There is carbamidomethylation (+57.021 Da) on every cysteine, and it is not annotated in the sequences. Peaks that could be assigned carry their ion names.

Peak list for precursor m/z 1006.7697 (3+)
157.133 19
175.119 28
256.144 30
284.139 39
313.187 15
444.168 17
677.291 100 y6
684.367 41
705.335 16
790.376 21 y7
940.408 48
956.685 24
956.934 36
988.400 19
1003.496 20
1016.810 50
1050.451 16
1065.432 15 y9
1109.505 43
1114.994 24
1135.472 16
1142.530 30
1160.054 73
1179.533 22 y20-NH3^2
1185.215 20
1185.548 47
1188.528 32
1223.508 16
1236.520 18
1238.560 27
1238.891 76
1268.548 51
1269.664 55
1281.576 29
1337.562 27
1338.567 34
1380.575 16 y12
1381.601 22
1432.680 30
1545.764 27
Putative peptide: EAPWCFTLDENFKSDLCDIPACDSK - 60%

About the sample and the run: organism=Homo sapiens. The study asks how the lysosomal protein TMEM55B coordinates cellular responses to oxidative stress. GFP-tagged TMEM55B (wild type or the PPXY-motif mutant P66A) was immunoprecipitated from U2OS cells treated with or without sodium arsenite, and the interactors and ubiquitination sites of TMEM55B were identified by mass spectrometry. Recorded for this sample: strain: U2OS; material: cells; genotype: overexpression of TMEM55B-GFP; extract: GFP immunoprecipitation, gel bands. enzyme=trypsin. The measurements used Orbitrap Fusion Lumos as the mass spectrometer and HCD for fragmentation.